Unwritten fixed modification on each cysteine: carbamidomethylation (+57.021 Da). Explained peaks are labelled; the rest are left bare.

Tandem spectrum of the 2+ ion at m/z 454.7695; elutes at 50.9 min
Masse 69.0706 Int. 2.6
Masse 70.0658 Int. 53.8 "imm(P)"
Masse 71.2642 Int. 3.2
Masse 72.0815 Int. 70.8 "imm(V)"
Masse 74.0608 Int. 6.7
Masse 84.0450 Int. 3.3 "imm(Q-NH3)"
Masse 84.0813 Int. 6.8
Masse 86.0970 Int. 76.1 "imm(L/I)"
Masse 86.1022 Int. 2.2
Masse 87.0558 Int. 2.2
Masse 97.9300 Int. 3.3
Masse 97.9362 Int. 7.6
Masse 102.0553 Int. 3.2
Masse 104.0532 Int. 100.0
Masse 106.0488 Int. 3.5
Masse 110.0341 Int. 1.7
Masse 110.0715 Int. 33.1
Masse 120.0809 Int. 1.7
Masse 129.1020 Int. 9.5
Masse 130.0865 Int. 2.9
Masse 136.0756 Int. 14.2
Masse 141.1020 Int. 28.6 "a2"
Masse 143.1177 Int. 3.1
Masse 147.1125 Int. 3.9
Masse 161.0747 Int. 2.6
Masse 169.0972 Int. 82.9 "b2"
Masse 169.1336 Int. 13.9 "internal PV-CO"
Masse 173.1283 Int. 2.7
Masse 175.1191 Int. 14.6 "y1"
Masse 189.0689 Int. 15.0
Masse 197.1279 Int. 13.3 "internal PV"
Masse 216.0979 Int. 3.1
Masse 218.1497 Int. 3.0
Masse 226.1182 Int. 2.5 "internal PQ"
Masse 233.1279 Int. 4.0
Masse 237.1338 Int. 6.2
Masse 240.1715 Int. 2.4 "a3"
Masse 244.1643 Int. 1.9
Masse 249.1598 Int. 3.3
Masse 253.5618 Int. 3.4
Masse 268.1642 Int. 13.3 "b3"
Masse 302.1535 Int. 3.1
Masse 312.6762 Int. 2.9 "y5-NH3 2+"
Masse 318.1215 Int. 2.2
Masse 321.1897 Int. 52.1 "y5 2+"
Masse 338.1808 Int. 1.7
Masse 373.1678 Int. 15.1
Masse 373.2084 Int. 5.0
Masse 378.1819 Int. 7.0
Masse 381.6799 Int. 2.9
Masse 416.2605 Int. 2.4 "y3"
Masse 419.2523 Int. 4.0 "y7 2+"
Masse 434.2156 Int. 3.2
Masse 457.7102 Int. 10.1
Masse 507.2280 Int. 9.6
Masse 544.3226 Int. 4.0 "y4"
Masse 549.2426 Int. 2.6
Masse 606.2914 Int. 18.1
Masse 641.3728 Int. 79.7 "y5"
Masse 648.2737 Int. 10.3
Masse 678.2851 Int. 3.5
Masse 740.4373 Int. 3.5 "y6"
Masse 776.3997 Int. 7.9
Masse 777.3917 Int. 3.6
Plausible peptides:
1) APVPQIQR	0.99
Chemical formula: C40H69N13O11 | Matched intensity: 59% | Cleavages seen: 6 of 7 | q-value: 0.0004 | Observed mass: 907.524 Da | Order taken from the database: I6-Q7

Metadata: Organism: Nematostella vectensis. The proteins were cleaved with trypsin. Which instrument and fragmentation? Q Exactive and HCD.